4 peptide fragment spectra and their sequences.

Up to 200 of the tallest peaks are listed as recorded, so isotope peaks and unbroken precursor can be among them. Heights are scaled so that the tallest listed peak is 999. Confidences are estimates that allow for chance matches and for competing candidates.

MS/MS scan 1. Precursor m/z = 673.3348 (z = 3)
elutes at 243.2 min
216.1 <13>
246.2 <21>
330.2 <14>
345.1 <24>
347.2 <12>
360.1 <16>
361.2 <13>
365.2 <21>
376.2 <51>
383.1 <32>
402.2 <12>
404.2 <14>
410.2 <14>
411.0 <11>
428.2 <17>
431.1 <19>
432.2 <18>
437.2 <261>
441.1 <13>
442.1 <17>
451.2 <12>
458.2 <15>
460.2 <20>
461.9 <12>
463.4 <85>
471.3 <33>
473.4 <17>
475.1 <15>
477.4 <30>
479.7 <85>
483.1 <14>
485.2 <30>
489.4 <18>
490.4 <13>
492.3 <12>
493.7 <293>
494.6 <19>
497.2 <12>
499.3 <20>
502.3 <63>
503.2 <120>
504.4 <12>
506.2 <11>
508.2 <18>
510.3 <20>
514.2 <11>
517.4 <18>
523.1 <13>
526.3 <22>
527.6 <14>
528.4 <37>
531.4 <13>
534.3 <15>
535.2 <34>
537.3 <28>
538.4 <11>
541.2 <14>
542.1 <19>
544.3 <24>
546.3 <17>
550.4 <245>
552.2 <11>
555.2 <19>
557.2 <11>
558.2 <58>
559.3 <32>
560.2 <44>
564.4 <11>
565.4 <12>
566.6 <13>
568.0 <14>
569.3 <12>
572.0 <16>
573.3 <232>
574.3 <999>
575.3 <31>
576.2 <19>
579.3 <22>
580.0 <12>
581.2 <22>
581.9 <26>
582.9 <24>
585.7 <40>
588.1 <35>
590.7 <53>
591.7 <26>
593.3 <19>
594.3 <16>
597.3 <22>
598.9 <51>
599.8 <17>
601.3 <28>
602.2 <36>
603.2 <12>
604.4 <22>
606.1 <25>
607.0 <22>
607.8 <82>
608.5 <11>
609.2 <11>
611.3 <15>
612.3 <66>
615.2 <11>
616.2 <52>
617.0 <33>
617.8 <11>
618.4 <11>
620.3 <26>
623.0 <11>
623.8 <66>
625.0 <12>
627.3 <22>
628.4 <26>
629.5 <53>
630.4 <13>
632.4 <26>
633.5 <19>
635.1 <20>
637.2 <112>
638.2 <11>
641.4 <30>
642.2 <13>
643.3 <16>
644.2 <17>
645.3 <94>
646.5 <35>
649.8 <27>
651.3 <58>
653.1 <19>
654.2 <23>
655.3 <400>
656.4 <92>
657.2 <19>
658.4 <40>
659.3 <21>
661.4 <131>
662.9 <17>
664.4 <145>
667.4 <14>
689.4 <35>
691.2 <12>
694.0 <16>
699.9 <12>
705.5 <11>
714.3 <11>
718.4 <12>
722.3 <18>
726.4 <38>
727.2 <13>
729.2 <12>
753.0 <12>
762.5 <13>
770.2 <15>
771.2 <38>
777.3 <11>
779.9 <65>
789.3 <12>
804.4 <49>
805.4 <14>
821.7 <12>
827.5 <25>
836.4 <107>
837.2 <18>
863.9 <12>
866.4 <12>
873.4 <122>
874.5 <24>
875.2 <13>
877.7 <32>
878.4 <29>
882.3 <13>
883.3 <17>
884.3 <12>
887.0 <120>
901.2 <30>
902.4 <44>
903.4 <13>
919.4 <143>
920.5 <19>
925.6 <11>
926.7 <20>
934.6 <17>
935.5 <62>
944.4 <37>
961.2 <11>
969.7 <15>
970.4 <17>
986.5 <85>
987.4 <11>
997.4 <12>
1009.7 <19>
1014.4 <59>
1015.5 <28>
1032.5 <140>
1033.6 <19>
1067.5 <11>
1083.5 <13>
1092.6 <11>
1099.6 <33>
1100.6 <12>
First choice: (tmt)-DGPLNM(ox)ILDDGGDLTNL
Confidence in the match: 0.90
Assignments: 246.2 is y2, 689.4 is y7, 804.4 is y8, 919.4 is y9, 1032.5 is y10, 345.1 is b1, 499.3 is b3, 612.3 is b4, 726.4 is b5, 873.4 is b6, 437.2 is b6^2+, 986.5 is b7, 493.7 is b7^2+, 1099.6 is b8, 550.4 is b8^2+, 607.8 is b9^2+, 836.4 is b14^2+, 887.0 is b15^2+, 558.2 is y5-NH3, 471.3 is a3, 805.4 is y8 13C, 874.5 is b6 13C, 920.5 is y9 13C, 987.4 is b7 13C, 1033.6 is y10 13C, 1100.6 is b8 13C

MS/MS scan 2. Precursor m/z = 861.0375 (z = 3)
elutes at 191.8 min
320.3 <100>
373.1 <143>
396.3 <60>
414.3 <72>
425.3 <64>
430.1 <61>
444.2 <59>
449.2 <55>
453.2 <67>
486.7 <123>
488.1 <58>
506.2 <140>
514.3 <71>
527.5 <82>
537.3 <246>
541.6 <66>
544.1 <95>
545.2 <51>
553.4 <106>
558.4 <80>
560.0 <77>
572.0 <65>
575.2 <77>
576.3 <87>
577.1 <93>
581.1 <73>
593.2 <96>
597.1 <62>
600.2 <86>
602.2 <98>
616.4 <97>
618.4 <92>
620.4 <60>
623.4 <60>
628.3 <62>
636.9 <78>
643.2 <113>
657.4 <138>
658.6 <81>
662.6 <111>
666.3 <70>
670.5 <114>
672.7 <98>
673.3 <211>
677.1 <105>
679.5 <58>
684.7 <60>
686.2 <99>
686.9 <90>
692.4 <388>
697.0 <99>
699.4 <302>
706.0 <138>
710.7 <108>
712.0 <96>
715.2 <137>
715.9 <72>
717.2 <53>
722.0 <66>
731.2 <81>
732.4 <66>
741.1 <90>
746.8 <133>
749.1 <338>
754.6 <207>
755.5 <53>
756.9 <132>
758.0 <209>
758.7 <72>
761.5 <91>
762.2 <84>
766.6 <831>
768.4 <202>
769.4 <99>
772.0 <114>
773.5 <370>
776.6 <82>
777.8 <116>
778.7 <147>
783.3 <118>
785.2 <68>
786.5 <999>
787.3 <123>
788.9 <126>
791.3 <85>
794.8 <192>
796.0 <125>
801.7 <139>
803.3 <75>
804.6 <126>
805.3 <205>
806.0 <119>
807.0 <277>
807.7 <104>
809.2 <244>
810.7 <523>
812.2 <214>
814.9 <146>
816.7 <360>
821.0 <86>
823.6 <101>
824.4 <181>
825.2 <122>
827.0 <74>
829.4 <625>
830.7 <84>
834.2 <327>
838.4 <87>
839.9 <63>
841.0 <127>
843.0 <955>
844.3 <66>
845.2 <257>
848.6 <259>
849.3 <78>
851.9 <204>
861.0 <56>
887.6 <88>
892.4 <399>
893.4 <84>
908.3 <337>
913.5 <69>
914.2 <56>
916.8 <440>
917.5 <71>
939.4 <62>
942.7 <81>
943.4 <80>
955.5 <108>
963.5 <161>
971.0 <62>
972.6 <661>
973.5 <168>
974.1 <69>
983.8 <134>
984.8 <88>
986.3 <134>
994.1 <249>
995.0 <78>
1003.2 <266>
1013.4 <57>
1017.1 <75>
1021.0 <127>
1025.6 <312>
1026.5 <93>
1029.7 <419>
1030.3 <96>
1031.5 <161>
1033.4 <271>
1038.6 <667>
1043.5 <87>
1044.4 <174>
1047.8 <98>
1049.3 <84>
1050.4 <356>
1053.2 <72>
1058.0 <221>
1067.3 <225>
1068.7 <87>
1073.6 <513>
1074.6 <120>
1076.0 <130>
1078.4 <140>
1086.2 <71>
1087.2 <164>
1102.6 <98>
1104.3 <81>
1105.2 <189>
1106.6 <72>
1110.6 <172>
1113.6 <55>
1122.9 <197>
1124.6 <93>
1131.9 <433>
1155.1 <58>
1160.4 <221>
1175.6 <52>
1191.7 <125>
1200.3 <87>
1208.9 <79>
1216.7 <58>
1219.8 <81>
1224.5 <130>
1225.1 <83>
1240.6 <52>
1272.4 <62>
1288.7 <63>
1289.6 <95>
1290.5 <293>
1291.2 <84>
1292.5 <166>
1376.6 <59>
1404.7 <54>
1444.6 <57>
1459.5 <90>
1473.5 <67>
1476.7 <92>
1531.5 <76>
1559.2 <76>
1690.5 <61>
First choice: (tmt)-DNLTLWTSENQGDEGDAGEGEN(deam)
Confidence in the match: 0.95
Assignments: 320.3 is y3, 449.2 is y4, 506.2 is y5, 692.4 is y7, 749.1 is y8, 1050.4 is y11, 1292.5 is y13, 673.3 is b4, 786.5 is b5, 972.6 is b6, 1073.6 is b7, 766.6 is b11^2+, 916.8 is b14^2+, 1003.2 is b16^2+, 1038.6 is b17^2+, 1067.3 is b18^2+, 1131.9 is b19^2+, 1029.7 is b17-H2O^2+, 787.3 is b5 13C, 973.5 is b6 13C, 1074.6 is b7 13C

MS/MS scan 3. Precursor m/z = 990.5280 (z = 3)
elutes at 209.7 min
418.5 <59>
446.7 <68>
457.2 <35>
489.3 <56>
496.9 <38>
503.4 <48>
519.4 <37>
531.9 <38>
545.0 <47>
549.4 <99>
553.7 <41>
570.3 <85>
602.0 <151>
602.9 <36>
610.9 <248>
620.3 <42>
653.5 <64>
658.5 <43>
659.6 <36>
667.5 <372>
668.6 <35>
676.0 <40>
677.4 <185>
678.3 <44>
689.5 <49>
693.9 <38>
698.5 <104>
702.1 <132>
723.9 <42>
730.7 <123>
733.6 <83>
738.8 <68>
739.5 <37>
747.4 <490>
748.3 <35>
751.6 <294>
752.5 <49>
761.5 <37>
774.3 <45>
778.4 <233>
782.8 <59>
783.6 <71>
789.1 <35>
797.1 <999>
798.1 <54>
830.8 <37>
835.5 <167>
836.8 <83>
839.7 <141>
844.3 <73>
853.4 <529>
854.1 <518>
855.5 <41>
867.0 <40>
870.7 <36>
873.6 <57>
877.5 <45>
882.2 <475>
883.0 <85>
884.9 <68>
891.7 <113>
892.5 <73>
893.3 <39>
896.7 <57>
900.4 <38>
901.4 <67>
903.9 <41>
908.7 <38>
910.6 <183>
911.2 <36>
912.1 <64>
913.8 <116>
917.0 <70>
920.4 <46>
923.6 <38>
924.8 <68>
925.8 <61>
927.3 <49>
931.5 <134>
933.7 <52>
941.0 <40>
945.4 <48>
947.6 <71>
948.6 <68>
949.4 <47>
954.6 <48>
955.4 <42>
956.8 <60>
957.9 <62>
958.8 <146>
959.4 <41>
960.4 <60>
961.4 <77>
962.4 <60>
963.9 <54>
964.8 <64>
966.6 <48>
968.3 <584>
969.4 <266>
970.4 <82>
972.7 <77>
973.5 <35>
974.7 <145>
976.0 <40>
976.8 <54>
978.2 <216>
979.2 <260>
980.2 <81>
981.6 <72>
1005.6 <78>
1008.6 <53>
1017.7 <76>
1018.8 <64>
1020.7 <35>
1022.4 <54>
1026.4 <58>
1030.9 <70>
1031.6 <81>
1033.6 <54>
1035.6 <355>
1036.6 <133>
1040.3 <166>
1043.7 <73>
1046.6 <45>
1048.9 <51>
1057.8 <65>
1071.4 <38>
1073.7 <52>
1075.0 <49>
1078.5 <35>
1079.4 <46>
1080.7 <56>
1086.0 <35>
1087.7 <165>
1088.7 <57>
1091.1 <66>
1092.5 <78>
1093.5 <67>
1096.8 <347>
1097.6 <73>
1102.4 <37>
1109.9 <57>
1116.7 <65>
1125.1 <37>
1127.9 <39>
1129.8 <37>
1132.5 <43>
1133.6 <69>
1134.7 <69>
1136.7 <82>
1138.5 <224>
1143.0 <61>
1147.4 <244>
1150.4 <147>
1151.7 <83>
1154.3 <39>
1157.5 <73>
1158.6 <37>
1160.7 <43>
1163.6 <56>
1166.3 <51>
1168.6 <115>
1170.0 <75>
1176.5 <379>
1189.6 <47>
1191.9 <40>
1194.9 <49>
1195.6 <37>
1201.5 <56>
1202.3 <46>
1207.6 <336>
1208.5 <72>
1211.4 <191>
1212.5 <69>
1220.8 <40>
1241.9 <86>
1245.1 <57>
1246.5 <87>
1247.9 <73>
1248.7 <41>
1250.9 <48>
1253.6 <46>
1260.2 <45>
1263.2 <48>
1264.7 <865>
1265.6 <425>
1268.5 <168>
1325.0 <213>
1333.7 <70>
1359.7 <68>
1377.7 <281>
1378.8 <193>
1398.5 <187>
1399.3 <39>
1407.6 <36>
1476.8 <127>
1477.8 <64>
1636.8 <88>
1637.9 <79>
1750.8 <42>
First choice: (tmt)-NLLQHGITNLC(cam)VIGGDGSLTGANIFR
Confidence in the match: 0.99
Assignments: 549.4 is y4, 677.4 is y6, 778.4 is y7, 1035.6 is y10, 1207.6 is y12, 1264.7 is y13, 1377.7 is y14, 1476.8 is y15, 1636.8 is y16, 1136.7 is y22^2+, 457.2 is b2, 570.3 is b3, 698.5 is b4, 835.5 is b5, 1005.6 is b7, 610.9 is b9^2+, 1333.7 is b10, 667.5 is b10^2+, 747.4 is b11^2+, 797.1 is b12^2+, 853.4 is b13^2+, 882.2 is b14^2+, 910.6 is b15^2+, 968.3 is b16^2+, 1040.3 is b18^2+, 1096.8 is b19^2+, 1147.4 is b20^2+, 1211.4 is b22^2+, 1268.5 is b23^2+, 1325.0 is b24^2+, 1398.5 is b25^2+, 1087.7 is b19-H2O^2+, 678.3 is y6 13C, 1036.6 is y10 13C, 1208.5 is y12 13C, 1265.6 is y13 13C, 1378.8 is y14 13C, 1477.8 is y15 13C, 1637.9 is y16 13C

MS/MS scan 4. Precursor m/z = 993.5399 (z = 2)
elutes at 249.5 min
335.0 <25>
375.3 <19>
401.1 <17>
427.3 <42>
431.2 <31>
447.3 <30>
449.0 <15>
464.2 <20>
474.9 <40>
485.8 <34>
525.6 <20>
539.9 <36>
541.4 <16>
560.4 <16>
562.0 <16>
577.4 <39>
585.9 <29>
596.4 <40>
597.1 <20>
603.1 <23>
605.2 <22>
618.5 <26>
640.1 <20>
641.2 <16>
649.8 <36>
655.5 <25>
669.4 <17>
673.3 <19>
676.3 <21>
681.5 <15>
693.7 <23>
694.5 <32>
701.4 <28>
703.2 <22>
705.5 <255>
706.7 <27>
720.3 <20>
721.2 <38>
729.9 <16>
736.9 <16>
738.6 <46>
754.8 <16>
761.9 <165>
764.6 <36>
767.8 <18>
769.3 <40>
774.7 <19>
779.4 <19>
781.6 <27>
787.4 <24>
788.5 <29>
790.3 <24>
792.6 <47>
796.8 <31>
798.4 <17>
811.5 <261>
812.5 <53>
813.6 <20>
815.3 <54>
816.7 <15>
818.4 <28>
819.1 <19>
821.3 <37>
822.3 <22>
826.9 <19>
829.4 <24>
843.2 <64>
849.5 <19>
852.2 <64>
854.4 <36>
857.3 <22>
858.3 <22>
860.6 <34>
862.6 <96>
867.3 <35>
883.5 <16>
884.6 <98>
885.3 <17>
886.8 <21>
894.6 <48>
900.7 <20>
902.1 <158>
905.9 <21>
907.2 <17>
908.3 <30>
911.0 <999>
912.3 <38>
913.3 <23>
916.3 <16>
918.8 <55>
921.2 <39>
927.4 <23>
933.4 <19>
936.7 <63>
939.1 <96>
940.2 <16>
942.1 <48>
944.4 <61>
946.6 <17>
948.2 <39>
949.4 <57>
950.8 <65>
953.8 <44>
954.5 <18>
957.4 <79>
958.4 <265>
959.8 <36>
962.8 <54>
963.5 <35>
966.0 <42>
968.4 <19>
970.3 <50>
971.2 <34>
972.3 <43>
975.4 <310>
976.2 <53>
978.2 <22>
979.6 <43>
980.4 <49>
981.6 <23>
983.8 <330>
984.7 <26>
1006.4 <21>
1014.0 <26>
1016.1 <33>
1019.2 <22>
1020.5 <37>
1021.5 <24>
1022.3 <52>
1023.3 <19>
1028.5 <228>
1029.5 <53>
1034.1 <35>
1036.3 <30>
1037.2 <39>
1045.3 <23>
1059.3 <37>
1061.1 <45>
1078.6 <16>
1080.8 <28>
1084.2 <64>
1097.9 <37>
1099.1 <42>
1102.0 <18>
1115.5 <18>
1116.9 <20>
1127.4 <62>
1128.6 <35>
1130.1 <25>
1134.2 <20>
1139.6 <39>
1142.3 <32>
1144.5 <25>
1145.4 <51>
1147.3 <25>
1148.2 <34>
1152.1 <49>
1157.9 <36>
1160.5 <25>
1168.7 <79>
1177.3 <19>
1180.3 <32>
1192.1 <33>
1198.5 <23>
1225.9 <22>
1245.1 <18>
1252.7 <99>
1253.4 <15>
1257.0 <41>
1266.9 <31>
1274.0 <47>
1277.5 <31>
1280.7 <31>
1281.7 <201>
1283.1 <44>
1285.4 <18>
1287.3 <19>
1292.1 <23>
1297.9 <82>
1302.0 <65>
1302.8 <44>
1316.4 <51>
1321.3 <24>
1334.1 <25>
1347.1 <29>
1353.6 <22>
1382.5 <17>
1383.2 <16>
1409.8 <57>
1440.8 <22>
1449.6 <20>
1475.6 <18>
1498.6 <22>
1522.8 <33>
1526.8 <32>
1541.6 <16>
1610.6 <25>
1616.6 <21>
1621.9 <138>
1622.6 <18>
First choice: (tmt)-ASPESQEPLIQLVQAF
Confidence in the match: 0.85
Other candidates: something unlisted, probability 0.15
Assignments: 577.4 is y5, 705.5 is y6, 1028.5 is y9, 701.4 is b5, 829.4 is b6, 958.4 is b7, 1168.7 is b9, 1281.7 is b10, 1409.8 is b11, 1522.8 is b12, 1621.9 is b13, 447.3 is y4-NH3, 596.4 is b4-H2O, 811.5 is b6-H2O, 706.7 is y6 13C, 1029.5 is y9 13C

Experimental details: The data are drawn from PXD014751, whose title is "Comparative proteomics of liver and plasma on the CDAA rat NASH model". Species of origin: Rattus norvegicus. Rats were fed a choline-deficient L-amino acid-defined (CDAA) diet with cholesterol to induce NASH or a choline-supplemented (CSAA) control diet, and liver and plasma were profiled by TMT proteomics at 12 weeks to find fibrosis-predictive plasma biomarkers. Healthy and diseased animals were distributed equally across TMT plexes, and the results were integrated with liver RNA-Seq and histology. The sample: strain: Han Wistar (RjHan:WI); time: 12 weeks on diet; diet: CDAA and CSAA animals mixed in one TMT plex. Enzymatic digestion was performed using trypsin. Which instrument and fragmentation? Orbitrap Fusion Lumos and CID. Fragments were measured at unit resolution, so match them within 0.5 m/z.